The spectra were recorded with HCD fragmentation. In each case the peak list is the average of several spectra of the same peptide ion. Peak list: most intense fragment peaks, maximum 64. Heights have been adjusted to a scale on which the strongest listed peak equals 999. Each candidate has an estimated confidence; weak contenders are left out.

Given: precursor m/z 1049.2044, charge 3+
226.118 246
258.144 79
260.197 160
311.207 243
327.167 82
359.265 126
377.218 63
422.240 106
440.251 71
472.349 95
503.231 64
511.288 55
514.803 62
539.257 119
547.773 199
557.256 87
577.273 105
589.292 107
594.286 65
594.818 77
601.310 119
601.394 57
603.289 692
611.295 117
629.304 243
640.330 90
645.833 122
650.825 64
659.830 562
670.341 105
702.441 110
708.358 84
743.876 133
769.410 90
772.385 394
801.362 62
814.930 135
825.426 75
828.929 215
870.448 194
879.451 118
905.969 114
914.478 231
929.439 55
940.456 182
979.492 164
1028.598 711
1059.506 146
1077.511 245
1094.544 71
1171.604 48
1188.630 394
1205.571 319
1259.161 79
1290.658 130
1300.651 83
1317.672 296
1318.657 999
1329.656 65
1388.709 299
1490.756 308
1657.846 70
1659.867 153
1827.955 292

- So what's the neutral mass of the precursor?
  Computed: 3144.591 Da. Method: (m/z − 1.00728) × 3.

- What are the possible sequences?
  SLGFSHPVDHQLPAGITAEC(cam)PTQTEIVLK
Chance of being right: 0.99
Could also be: n/a

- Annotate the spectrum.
  1318.657: b12+, 1028.598: y9+, 603.289: b11++, 659.830: b12++, 772.385: b15++, 1188.630: y10+, 1205.571: b11+, 1388.709: y12+, 1317.672: y11+, 1827.955: y17+, 226.118: internal PAG, 1077.511: b10+, 629.304: b6+, 914.478: y17++, 828.929: b16++, 870.448: b17-H2O++, 940.456: b9+, 979.492: b19++, 260.197: y2+, 1659.867: y15+, 1059.506: b20++, 743.876: b14++, 1290.658: a12+, 359.265: y3+, 601.310: a6+, 539.257: b10++, 879.451: b17++, 611.295: b6-H2O+, 905.969: b18-H2O++, 702.441: y6+, 670.341: internal PTQTEI, 577.273: internal PVDHQ, 472.349: y4+, 557.256: internal PTQTE, 708.358: b13++, 1300.651: b12-H2O+, 327.167: internal PTQ, 1259.161: y23++, 258.144: b3+, 594.818: y10++, 825.426: b8+, 440.251: internal PAGIT, 594.286: b11-H2O++, 650.825: b12-H2O++, 514.803: y9++, 601.394: y5+, 511.288: internal PAGITA, 1171.604: y10-NH3+

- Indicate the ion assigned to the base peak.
  m/z 1318.657 represents b12+, namely the first 12 residues (SLGFSHPVDHQL), charge 1+.

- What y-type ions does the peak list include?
  y2, y3, y4, y5, y6, y9, y10, y11, y12, y15, y17 and y23.